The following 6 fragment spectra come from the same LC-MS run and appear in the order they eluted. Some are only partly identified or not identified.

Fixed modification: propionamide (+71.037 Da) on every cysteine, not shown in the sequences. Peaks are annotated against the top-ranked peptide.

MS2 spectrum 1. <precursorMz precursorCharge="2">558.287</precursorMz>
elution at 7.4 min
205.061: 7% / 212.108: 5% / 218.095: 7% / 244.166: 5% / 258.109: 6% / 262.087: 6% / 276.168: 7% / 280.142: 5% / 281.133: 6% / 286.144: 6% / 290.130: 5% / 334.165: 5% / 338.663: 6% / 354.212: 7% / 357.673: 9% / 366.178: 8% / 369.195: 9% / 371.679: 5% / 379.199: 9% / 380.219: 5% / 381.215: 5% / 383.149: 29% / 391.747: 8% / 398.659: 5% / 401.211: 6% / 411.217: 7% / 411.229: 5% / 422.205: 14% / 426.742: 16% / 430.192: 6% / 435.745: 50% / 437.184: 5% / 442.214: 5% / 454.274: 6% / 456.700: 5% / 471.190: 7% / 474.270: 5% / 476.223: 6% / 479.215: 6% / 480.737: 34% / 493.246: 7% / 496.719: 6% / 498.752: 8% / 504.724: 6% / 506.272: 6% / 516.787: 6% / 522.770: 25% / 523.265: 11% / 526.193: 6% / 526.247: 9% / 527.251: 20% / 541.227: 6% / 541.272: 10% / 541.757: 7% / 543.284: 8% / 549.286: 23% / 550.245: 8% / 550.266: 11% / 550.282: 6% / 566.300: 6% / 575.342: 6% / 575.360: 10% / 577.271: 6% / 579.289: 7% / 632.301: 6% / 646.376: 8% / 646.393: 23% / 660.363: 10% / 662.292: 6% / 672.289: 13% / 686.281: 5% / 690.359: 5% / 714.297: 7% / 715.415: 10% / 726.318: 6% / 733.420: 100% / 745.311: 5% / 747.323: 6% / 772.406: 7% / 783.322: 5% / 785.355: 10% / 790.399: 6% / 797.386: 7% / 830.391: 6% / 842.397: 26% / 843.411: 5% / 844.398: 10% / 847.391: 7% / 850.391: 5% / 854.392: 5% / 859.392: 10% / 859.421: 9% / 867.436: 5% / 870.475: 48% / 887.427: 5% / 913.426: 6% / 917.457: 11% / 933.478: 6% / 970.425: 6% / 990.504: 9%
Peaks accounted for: y5 at 575.360, y6 at 646.393, y7 at 733.420, y8 at 870.475, y8(2+) at 435.745, y9(2+) at 522.770, b3 at 383.149, b5 at 541.227, b8 at 842.397, y7-H2O at 715.415, y8-H2O(2+) at 426.742, a2 at 218.095, precursor-H2O(2+) at 549.286
Sequences that fit:
* ACHSASLTVR, 99%

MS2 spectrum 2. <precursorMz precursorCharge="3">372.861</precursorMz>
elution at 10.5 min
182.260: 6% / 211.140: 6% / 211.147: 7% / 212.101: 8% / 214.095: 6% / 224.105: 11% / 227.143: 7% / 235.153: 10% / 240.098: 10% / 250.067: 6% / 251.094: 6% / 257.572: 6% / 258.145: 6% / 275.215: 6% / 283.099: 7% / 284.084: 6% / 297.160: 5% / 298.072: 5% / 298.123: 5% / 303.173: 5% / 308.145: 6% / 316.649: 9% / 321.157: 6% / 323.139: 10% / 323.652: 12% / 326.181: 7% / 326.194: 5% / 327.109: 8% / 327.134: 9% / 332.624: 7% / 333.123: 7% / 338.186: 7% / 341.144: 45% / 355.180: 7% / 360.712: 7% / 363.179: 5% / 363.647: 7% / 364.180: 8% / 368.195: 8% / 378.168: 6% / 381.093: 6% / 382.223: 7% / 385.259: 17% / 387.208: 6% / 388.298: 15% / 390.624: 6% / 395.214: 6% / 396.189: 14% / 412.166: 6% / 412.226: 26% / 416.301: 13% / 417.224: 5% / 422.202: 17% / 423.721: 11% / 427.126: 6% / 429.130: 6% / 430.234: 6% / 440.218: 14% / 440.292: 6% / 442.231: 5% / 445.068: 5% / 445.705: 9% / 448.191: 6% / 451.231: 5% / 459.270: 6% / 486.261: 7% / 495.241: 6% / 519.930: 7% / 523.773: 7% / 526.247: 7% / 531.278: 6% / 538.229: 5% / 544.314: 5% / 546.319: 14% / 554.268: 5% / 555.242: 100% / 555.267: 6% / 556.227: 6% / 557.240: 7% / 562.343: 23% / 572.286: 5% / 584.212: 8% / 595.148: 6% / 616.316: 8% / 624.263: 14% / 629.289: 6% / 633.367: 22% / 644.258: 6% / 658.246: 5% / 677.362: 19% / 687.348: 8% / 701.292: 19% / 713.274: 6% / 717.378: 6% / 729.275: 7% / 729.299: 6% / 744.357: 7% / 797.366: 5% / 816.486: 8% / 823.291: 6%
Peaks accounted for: y3 at 388.298, y4 at 562.343, y5 at 677.362, y7(2+) at 430.234, b3 at 341.144, b4 at 440.218, b5 at 555.242, b6 at 729.275, b2-H2O at 240.098, b3-H2O at 323.139, b4-H2O at 422.202, a6 at 701.292
Sequences that fit:
* QET[Dehydrated]VDCLKK, 60%
* QE[Dehydrated]TVDCLKK, 15%
* another sequence or form, 25%
The site of the modification is ambiguous.

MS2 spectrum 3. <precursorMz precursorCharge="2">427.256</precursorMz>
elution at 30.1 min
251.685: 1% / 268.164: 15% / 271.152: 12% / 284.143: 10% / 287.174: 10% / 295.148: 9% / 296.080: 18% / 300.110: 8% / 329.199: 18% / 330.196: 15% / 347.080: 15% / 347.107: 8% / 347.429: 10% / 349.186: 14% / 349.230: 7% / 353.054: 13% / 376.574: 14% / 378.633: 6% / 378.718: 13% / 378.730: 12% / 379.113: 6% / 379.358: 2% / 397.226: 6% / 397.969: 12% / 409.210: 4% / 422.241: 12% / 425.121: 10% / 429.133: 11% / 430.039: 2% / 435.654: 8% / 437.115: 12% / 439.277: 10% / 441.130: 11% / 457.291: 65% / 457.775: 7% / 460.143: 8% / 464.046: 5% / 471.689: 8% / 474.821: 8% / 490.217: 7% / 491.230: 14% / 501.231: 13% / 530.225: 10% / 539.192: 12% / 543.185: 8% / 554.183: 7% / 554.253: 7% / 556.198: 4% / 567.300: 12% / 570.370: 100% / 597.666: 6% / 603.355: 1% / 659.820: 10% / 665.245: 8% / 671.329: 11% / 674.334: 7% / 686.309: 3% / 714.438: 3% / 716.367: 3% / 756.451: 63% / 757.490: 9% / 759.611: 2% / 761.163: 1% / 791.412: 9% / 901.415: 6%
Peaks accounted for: y3 at 329.199, y4 at 457.291, y5 at 570.370, y6 at 756.451, y6(2+) at 378.730, b2 at 284.143, b3 at 397.226, y4-H2O at 439.277
Sequences that fit:
* PWLKPGR, 90%

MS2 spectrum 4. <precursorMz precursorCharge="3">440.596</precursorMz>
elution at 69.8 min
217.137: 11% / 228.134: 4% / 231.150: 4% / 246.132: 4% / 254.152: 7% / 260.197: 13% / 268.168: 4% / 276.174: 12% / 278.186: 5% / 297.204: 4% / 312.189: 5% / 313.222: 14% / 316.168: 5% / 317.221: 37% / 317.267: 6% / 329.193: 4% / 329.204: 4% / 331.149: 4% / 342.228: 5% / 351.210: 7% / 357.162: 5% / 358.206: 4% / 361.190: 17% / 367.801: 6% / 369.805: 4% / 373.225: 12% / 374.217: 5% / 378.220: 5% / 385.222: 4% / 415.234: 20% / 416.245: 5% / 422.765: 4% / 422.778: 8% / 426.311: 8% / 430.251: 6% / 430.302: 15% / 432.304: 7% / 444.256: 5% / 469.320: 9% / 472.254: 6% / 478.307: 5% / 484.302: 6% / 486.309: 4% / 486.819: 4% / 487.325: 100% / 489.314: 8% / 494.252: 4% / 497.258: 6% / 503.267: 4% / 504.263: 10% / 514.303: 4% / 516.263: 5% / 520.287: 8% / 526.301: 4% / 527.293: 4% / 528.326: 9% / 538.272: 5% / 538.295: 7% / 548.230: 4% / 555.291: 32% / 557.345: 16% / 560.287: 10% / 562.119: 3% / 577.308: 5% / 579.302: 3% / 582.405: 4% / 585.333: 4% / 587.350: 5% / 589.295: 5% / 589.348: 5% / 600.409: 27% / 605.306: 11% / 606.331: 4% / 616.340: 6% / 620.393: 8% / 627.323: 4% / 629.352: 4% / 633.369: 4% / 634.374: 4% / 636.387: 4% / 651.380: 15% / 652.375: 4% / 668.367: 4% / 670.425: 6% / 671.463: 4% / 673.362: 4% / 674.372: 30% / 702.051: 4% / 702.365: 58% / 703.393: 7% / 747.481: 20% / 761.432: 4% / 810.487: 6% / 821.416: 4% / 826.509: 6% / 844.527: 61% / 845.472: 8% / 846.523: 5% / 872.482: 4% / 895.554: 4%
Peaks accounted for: y2 at 260.197, y3 at 317.221, y4 at 430.302, y5 at 487.325, y6 at 600.409, y7 at 747.481, y8 at 844.527, y8(2+) at 422.765, y9(2+) at 486.819, y9-NH3(2+) at 478.307, y11-NH3(2+) at 587.350, b5-H2O at 555.291, b6-H2O at 702.365, b8-H2O at 872.482, internal-GIG at 228.134, internal-FKP at 373.225, internal-PFLG at 415.234, internal-KPFL at 486.309
Sequences that fit:
* EAFKPFLGIGLK, 99%

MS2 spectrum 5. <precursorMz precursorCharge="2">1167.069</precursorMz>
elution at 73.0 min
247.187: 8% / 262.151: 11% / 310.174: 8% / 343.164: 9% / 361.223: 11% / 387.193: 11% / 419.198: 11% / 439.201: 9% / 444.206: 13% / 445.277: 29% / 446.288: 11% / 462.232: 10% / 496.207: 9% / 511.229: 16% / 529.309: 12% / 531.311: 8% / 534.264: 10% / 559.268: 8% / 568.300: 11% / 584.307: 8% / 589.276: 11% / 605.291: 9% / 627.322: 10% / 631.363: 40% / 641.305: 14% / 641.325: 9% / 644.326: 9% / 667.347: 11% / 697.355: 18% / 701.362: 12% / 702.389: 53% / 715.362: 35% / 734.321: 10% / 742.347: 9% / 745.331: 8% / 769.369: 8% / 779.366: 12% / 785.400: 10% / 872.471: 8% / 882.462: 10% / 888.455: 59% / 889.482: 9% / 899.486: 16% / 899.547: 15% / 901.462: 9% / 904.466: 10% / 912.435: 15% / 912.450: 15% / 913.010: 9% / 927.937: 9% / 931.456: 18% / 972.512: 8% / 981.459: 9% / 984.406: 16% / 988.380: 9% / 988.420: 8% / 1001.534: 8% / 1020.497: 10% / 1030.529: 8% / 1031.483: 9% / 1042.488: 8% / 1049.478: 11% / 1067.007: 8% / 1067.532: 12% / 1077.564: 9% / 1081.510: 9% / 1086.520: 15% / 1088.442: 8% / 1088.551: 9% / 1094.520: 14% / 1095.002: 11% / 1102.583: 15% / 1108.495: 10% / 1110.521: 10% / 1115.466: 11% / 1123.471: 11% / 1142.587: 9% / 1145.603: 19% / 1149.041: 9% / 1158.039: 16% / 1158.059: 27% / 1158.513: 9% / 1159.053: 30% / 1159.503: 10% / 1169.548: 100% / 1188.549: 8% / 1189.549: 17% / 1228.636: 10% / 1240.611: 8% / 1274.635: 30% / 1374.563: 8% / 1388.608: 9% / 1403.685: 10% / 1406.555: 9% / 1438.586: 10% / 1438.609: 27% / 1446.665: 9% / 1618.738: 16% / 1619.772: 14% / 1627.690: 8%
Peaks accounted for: y4 at 445.277, y5 at 631.363, y6 at 702.389, y8 at 888.455, y9 at 1001.534, y11 at 1145.603, y12 at 1274.635, y13 at 1403.685, y20(2+) at 1067.007, y21(2+) at 1110.521, b4 at 444.206, b6 at 644.326, b7 at 715.362, b11 at 1188.549, b7-H2O at 697.355, b9-H2O at 912.435, b10-NH3 at 1042.488, precursor-H2O(2+) at 1158.059
Sequences that fit:
* LSQN[Deamidated]SLASQEEGSLGEAWAQVK, 90%
* LSQ[Deamidated]NSLASQEEGSLGEAWAQVK, 5%
The site of the modification is ambiguous.

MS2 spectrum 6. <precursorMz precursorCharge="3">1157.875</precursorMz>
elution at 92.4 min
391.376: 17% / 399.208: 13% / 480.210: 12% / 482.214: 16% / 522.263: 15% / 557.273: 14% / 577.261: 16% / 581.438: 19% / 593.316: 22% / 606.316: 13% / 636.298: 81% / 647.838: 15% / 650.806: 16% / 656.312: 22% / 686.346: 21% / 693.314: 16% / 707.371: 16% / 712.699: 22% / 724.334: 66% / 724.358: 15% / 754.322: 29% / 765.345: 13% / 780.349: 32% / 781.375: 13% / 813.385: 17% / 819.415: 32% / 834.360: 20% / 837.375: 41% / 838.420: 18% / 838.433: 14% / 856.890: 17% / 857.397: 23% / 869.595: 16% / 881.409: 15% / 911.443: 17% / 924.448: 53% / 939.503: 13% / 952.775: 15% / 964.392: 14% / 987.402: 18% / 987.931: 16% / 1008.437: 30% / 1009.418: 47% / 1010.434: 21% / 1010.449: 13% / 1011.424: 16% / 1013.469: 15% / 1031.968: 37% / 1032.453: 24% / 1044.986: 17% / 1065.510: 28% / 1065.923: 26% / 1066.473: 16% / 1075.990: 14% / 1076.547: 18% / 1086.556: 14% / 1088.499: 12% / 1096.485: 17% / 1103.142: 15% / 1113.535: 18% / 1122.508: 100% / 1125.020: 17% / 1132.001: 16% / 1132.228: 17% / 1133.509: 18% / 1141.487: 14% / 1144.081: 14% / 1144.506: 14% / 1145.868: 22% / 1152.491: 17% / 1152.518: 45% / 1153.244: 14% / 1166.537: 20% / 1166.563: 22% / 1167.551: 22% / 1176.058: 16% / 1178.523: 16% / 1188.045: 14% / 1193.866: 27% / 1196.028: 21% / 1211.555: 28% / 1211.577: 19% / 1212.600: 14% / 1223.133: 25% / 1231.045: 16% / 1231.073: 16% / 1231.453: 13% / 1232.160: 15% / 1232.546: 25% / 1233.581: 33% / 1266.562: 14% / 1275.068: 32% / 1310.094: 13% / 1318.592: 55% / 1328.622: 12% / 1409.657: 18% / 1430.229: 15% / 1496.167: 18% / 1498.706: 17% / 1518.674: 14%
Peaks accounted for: y6 at 636.298, y7 at 693.314, y8 at 780.349, y9 at 837.375, y11 at 1009.418, y12 at 1122.508, y15 at 1409.657, y25(2+) at 1231.045, y33(3+) at 1096.485, b5 at 522.263, b7 at 724.334, b9 at 924.448, b12 at 1211.555, b15 at 1498.706, b8-H2O at 819.415
Sequences that fit:
* LAYSSAMLSSAESSLDFSQSSSLLN[Deamidated]GGSGPGGDYK, 85%
* another sequence or form, 15%

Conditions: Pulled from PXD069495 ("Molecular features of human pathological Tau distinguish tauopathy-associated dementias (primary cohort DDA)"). Material from Homo sapiens was analysed. The sample: material: cerebral cortex; clinical group: chronic traumatic encephalopathy; extract: sarkosyl-insoluble fraction. The enzyme used for digestion was trypsin. Acquisition was done on timsTOF Pro.